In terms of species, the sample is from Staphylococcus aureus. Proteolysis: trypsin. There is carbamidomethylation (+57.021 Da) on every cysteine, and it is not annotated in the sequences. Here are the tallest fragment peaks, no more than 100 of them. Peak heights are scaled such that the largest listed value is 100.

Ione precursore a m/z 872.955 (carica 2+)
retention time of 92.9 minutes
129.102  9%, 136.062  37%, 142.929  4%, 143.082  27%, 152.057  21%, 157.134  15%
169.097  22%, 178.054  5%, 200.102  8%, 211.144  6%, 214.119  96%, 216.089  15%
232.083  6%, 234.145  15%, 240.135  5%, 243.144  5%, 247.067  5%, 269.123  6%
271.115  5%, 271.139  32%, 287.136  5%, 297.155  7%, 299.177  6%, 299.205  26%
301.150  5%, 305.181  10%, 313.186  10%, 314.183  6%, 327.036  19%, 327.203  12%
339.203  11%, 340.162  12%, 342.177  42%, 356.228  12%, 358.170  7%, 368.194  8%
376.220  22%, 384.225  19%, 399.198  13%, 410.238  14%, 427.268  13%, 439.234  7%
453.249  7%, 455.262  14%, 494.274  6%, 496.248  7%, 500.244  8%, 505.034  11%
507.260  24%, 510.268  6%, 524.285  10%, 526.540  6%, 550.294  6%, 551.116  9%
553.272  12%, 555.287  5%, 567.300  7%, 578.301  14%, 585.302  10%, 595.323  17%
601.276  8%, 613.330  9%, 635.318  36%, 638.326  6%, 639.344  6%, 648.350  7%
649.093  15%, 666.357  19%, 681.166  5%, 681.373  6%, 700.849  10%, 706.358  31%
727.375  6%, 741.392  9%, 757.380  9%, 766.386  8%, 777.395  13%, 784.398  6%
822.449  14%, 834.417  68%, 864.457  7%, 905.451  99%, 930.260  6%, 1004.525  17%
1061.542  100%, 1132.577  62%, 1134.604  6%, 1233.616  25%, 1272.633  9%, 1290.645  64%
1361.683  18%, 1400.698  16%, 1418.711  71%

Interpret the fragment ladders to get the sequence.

The uncharged mass of the precursor at m/z 872.955 (2+) is 1743.895 Da.

y ladder as read from the C-terminus, with water plus a proton (19.018) as the base:
y2 234.145: +215.127 = a gap, perhaps K + S
y3 305.181: +71.036 = A
y4 376.220: +71.039 = A
y5 507.260: +131.040 = M
y6 578.301: +71.041 = A
y7 635.318: +57.017 = G
y8 706.358: +71.040 = A
y9 777.395: +71.037 = A
y10 834.417: +57.022 = G
y11 905.451: +71.034 = A
y12 1004.525: +99.074 = V
y13 1061.542: +57.017 = G
y14 1132.577: +71.035 = A
y15 1233.616: +101.039 = T
y16 1290.645: +57.029 = G
y17 1361.683: +71.038 = A
y18 1418.711: +57.028 = G
Subtract the last y ion from the whole peptide (MH+): 326.19 = a gap, left open

In the b series, reading runs from the N-terminus and begins at a proton (1.007):
b2 143.082: +142.075 = perhaps A + A
b3 214.119: +71.037 = A
b4 327.203: +113.084 = L/I
b5 384.225: +57.022 = G
b6 455.262: +71.037 = A
b8 613.330: +158.068 = a gap, perhaps A + S, or G + T
b ion 741.392: +128.062 = a gap, perhaps Q, or A + G

What the steps support is <gap 142.075>ALGAGTAGVAGAAGAMAA<gap 215.127>; they leave the rest open. L is written for L/I.

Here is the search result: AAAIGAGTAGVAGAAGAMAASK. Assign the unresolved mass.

The gap of 142.075 is AA, calculated 142.074.
The gap of 215.127 is SK, calculated 215.127.
The peptide's calculated mass is 1743.894 Da.

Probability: 0.99
Peak labels: y2 (234.145); y3 (305.181); y4 (376.220); y5 (507.260); y6 (578.301); y7 (635.318); y8 (706.358); y9 (777.395); y10 (834.417); y11 (905.451); y12 (1004.525); y13 (1061.542); y14 (1132.577); y15 (1233.616); y16 (1290.645); y17 (1361.683); y18 (1418.711); b2 (143.082); b3 (214.119); b4 (327.203); b5 (384.225); b6 (455.262); b8 (613.330); b10 (741.392); y1-H2O (129.102); y16-H2O (1272.633); y18-H2O (1400.698); y18-H2O++ (700.849); b7-H2O (494.274); b8-H2O (595.323); b9-H2O (666.357); b11-H2O (822.449); a4 (299.205); a5 (356.228); a6 (427.268); int AGA (200.102); int AGAA (271.139); int GAGT (287.136); int AGTA (301.150); int AAIG (313.186)